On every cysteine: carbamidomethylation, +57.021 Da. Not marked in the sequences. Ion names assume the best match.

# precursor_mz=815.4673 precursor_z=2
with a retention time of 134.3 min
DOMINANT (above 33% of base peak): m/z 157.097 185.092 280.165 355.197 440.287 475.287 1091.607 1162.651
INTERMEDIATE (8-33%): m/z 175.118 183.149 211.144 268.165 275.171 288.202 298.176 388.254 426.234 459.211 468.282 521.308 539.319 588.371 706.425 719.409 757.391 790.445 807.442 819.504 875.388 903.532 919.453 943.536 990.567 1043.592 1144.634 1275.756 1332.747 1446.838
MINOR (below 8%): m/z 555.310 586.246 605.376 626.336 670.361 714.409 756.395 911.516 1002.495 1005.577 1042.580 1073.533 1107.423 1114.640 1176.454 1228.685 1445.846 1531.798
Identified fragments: [(157.097, "a2"), (183.149, "int. PL-CO"), (185.092, "b2"), (211.144, "int. PL"), (268.165, "int. PLG"), (275.171, "y3"), (280.165, "b3-H2O"), (298.176, "b3"), (355.197, "b4"), (388.254, "y4"), (440.287, "a5"), (468.282, "b5"), (475.287, "y5"), (521.308, "b6-H2O"), (539.319, "b6"), (588.371, "y6"), (714.409, "y15-H2O^2"), (719.409, "y7"), (790.445, "y8"), (903.532, "y9"), (911.516, "b10"), (990.567, "y10"), (1091.607, "y11"), (1144.634, "y12-H2O"), (1162.651, "y12"), (1332.747, "y14"), (1445.846, "y15")]
Plausible peptides:
- SPLGIATSLAMLSLGAK (confidence 99%)
Error: +1.8 ppm | Matched intensity: 76% | Cleavages seen: 13 of 16 | From protein: Alpha-1-antitrypsin homolog (LOC106608112, A0A1S3SAE4) | Position in protein: 87-103 | Specificity: one end was not made by the enzyme

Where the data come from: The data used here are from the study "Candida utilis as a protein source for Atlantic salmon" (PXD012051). The specimen is from Salmo salar. Experimental condition: material: blood plasma. Enzyme: trypsin. Spectra were acquired on Q Exactive.